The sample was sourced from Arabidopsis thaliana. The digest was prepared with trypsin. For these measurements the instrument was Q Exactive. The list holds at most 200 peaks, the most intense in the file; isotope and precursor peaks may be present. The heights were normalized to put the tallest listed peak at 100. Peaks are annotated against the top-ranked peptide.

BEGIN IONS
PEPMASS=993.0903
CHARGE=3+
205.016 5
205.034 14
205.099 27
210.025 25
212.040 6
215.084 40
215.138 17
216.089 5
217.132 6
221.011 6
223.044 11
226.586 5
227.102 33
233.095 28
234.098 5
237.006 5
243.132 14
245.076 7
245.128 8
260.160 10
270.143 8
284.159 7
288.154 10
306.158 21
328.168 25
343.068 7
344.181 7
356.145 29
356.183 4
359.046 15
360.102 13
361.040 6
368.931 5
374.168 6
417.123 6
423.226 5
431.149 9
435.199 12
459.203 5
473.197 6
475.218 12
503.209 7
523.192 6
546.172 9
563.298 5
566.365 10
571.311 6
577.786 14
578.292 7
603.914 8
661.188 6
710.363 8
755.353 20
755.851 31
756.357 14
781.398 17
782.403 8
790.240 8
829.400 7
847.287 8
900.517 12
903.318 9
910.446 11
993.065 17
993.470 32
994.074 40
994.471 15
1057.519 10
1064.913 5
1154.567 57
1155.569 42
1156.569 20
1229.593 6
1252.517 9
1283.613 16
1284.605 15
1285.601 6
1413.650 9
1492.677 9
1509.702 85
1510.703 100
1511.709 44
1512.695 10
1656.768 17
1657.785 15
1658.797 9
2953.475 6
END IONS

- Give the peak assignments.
  y2 +MR at 306.158, y3 +E at 435.199, y4 +K at 563.298, y5 +F at 710.363, y6 +A at 781.398, y7 +E at 910.446, y8 +F at 1057.519, y9 +P at 1154.567, y9++ at 577.786, y10 +E at 1283.613, y12 +PE at 1509.702, y12++ at 755.353, y13 +F at 1656.768, b2 +MT at 233.095, b4 +LE at 475.218, y12-NH3 at 1492.677, b2-H2O at 215.084, b3-H2O at 328.168, a2 at 205.099, TL internal at 215.138, FP-CO internal at 217.132, PE internal at 227.102, LE internal at 243.132, ED internal at 245.076, FP internal at 245.128, TLE internal at 344.181, PEE internal at 356.145, EDD internal at 360.102, FPE internal at 374.168, DDAD internal at 417.123, FPEE internal at 503.209, b2-H2O M+1 at 216.089, b2 M+1 at 234.098, y9++ M+1 at 578.292, y12++ M+1 at 755.851, y12++ M+2 at 756.357, y6 M+1 at 782.403, y9 M+1 at 1155.569, y9 M+2 at 1156.569, y12 M+1 at 1510.703, y12 M+2 at 1511.709, y13 M+1 at 1657.785, y13 M+2 at 1658.797

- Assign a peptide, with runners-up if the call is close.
  MTLEDDADEDWFPEEPFEAFKEMR - 0.99

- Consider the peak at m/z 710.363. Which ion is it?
  It is y5 at m/z 710.363: the last 5 residues (FKEMR), charge 1+.

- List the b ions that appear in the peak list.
  b2 and b4.

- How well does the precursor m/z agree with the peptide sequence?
  The error is +0.7 ppm, given a calculated m/z of 993.0896.